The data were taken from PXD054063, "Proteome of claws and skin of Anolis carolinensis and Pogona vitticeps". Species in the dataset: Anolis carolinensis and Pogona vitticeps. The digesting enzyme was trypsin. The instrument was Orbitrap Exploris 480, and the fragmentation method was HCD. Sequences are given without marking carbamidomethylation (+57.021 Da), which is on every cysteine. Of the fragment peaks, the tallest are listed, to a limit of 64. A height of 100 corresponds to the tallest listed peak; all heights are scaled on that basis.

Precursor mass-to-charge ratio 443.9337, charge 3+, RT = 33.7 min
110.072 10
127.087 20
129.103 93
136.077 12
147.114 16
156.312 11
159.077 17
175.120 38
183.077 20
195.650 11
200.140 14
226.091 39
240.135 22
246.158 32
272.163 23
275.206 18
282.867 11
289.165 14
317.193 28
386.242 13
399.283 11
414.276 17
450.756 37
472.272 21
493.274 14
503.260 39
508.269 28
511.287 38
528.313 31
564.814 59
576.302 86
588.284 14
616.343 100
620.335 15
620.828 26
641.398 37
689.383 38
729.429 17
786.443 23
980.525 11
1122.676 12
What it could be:
1) KATINLLGDEKK (confidence 99%)
Modified residues: none
Molecular formula: C58H104N16O19
Theoretical neutral mass: 1328.7664 Da
Explained intensity: 35%
Bonds covered: 7 of 11
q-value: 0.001
Organism: Pogona vitticeps
Order taken from the database: K1-A2, T3-I4, G8-E10
Assigned peaks: 147.114 [y1], 275.206 [y2], 576.302 [y5], 689.383 [y6], 200.140 [b2], 414.276 [b4], 528.313 [b5], 641.398 [b6], 129.103 [y1-H2O], 386.242 [y3-H2O], 511.287 [b5-NH3]